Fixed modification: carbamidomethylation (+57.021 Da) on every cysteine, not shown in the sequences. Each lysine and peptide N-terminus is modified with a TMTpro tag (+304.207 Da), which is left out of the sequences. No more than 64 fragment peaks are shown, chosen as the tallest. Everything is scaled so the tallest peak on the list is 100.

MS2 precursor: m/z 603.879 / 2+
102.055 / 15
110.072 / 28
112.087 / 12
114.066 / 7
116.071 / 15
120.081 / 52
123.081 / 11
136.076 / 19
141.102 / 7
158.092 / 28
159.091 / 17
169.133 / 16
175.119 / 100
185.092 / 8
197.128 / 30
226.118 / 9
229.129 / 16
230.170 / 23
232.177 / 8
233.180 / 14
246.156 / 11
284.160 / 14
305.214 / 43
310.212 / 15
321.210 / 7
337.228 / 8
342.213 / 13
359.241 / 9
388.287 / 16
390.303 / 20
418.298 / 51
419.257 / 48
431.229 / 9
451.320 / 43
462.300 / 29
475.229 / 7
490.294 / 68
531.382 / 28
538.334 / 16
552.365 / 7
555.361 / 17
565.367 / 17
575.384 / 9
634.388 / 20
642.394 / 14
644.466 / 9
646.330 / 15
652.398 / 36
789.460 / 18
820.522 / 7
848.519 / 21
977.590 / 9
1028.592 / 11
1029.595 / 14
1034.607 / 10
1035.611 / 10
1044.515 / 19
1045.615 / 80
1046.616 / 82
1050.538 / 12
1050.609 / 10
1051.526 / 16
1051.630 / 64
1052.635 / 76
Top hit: LFSPVIAR (high)
Monoisotopic mass: 1205.7457 Da; Bond coverage: 6 of 7; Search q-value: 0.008; Protein: DENN domain-containing protein 4C (DENND4C, Q5VZ89); Position in protein: 1223-1230; Protein's organism: Homo sapiens; Neutral mass: 1205.743 Da
Peak labels:
102.055 / 15 [unassigned]
110.072 / 28 [unassigned]
112.087 / 12 [imm(R-NH3)]
114.066 / 7 [unassigned]
116.071 / 15 [unassigned]
120.081 / 52 [imm(F)]
123.081 / 11 [unassigned]
136.076 / 19 [unassigned]
141.102 / 7 [unassigned]
158.092 / 28 [y1-NH3]
159.091 / 17 [unassigned]
169.133 / 16 [unassigned]
175.119 / 100 [y1]
185.092 / 8 [unassigned]
197.128 / 30 [unassigned]
226.118 / 9 [unassigned]
229.129 / 16 [y2-NH3]
230.170 / 23 [unassigned]
232.177 / 8 [unassigned]
233.180 / 14 [unassigned]
246.156 / 11 [y2]
284.160 / 14 [internal-SPV]
305.214 / 43 [cleaved tag]
310.212 / 15 [internal-PVI]
321.210 / 7 [unassigned]
337.228 / 8 [unassigned]
342.213 / 13 [y3-NH3]
359.241 / 9 [y3]
388.287 / 16 [unassigned]
390.303 / 20 [a1]
418.298 / 51 [b1]
419.257 / 48 [unassigned]
431.229 / 9 [internal-FSPV]
451.320 / 43 [unassigned]
462.300 / 29 [unassigned]
475.229 / 7 [unassigned]
490.294 / 68 [unassigned]
531.382 / 28 [unassigned]
538.334 / 16 [y5-NH3]
552.365 / 7 [unassigned]
555.361 / 17 [y5]
565.367 / 17 [b2]
575.384 / 9 [unassigned]
634.388 / 20 [b3-H2O]
642.394 / 14 [y6]
644.466 / 9 [unassigned]
646.330 / 15 [unassigned]
652.398 / 36 [b3]
789.460 / 18 [y7]
820.522 / 7 [a5]
848.519 / 21 [b5]
977.590 / 9 [unassigned]
1028.592 / 11 [unassigned]
1029.595 / 14 [unassigned]
1034.607 / 10 [unassigned]
1035.611 / 10 [unassigned]
1044.515 / 19 [unassigned]
1045.615 / 80 [unassigned]
1046.616 / 82 [unassigned]
1050.538 / 12 [unassigned]
1050.609 / 10 [unassigned]
1051.526 / 16 [unassigned]
1051.630 / 64 [unassigned]
1052.635 / 76 [unassigned]

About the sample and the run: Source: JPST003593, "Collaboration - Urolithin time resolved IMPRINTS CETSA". Sample: Homo sapiens. HEK293 cells treated, heat-challenged (IMPRINTS-CETSA), soluble proteins digested, TMT16-labelled, pooled and fractionated offline; fractions analysed by LC-MS/MS on a Q Exactive. Sample conditions: strain: HEK293; material: cells; fraction: 2. Enzyme used for proteolysis: trypsin. Acquisition: HCD on Q Exactive.